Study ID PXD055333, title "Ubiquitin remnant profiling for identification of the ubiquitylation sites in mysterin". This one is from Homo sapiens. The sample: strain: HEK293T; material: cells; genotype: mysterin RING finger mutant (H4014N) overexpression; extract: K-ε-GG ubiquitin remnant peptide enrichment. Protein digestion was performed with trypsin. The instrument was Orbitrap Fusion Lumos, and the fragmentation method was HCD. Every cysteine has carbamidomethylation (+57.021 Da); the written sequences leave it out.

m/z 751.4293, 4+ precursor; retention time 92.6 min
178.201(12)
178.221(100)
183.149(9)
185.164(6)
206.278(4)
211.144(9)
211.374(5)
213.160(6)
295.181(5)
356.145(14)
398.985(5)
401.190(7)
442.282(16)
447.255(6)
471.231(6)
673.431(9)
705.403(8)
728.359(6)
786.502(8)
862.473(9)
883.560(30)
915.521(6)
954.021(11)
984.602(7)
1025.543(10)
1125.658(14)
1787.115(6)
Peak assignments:
ion	m/z
y(4)+	447.26
y(6)+ +IL	673.43
y(7)+ +L	786.50
y(8)+ +P	883.56
y(8)++	442.28
y(9)+ +T	984.60
b(2)+ +VL	213.16
b(8)+	862.47
b(9)+ +Y	1025.54
a(2)+	185.16
internal PEE	356.15
Putative IDs:
#1 VLVAQHDVYK[GG]GLLPEELTPLILATQK, fairly confident
Formula: C138H228N34O40; Precursor neutral mass: 3001.688 Da